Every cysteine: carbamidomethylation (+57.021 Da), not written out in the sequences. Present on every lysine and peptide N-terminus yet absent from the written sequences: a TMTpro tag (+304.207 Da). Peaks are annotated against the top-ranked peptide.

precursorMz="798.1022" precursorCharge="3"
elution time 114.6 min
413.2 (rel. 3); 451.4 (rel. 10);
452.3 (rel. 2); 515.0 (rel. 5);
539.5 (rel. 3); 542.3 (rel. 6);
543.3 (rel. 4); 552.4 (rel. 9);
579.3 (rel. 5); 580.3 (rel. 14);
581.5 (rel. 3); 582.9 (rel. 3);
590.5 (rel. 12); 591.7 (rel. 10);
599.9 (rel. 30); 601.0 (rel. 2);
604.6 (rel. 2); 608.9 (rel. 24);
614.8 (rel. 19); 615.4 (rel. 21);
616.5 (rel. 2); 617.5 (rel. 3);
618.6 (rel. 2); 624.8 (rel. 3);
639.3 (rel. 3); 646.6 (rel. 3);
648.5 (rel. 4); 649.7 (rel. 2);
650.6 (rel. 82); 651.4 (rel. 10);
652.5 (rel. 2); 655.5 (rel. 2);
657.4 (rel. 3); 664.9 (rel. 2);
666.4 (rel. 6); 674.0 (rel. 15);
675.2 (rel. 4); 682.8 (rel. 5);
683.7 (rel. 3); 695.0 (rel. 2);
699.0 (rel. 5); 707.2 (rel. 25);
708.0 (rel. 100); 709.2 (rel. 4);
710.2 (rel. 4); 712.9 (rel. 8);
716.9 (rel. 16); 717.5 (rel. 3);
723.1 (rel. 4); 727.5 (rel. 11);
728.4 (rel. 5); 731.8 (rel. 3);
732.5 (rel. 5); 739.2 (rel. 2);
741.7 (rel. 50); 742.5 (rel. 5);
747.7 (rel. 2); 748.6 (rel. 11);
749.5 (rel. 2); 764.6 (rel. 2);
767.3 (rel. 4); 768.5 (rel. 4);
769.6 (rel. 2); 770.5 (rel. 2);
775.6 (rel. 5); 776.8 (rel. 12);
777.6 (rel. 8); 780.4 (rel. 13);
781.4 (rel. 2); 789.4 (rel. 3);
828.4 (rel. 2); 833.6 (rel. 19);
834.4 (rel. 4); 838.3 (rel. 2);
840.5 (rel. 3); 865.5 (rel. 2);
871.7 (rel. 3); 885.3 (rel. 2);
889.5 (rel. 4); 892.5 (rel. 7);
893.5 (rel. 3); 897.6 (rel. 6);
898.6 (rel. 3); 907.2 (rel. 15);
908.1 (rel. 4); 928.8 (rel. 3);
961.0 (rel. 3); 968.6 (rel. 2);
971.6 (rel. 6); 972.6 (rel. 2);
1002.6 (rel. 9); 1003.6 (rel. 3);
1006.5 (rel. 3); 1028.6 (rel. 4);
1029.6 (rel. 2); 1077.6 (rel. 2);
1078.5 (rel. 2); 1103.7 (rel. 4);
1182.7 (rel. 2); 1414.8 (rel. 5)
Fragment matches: 741.7 is y11-18(2+), 614.8 is y8(2+), 833.6 is b14(2+), 674.0 is b11-18(2+), 907.2 is b15(2+), 580.3 is y2, 727.5 is y3, 748.6 is b12(2+), 451.4 is y1, 897.6 is y5, 728.4 is y3+i, 1028.6 is y6, 1006.5 is b7, 898.6 is y5+i, 581.5 is y2+i, 840.5 is y4, 1077.6 is b8, 1029.6 is y6+i, 452.3 is y1+i
Putative peptide: STEAEALASSLMGLFEK 0.99
Elemental formula: C93[13C]14H176N20[15N]4O34S
Error: -0.2 ppm
Share of listed intensity explained: 25%
Backbone bonds with an ion: 9 of 16
From protein: Rab GDP dissociation inhibitor beta (GDI2, P50395)
Position in protein: 121-137
Protein's organism: Homo sapiens
Observed mass: 2391.285 Da
Specificity: one end was not made by the enzyme

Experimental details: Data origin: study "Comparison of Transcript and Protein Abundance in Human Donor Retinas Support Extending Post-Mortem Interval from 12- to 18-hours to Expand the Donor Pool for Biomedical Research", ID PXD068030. Taxon: Homo sapiens. Sample conditions: material: retina (macular punch inferior to fovea); mixed in multiplex: post-mortem interval 12 h and 18 h, 7 donors; fraction: high pH fraction 33% acetonitrile. Proteins were proteolysed with trypsin. Spectra from Orbitrap Eclipse, fragmentation method CID. MS2 resolution: low (0.5 m/z tolerance).